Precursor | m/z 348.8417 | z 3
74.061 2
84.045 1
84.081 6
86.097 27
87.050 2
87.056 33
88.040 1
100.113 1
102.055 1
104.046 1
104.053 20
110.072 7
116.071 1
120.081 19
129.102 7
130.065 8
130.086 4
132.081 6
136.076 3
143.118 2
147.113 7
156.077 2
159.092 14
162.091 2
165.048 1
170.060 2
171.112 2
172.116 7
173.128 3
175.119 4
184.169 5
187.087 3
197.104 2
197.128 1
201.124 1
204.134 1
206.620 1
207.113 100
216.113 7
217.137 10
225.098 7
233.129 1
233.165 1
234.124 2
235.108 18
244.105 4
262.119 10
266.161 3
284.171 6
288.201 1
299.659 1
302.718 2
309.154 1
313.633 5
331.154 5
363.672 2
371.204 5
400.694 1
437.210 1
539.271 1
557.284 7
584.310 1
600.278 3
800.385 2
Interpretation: MLGWWSHK (0.99)
PTMs: none | Formula: C50H69N13O10S | Precursor mass error: +2.1 ppm | Matched intensity: 31% | Protein: Kynureninase (kynu-1, Q18026) | Organism: Caenorhabditis elegans | Precursor neutral mass: 1043.503 Da | Residues the ladder does not order: M1-L2, G3-W4
Ions assigned: 74.06 (y1++), 84.08 (Imm-K-NH3), 86.10 (Imm-L/I), 104.05 (Imm-M), 110.07 (Imm-H), 129.10 (y1-H2O), 130.09 (y1-NH3), 147.11 (y1), 159.09 (Imm-W), 217.14 (a2), 266.16 (y2-H2O), 284.17 (y2), 363.67 (y5-NH3++), 371.20 (y3), 400.69 (y6++), 539.27 (y4-H2O), 557.28 (y4), 800.39 (y6)

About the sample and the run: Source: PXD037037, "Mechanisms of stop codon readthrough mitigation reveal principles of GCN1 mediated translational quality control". Species in the dataset: Caenorhabditis elegans and Homo sapiens. Proteins were subjected to digestion with trypsin. Measured on Q Exactive HF (HCD).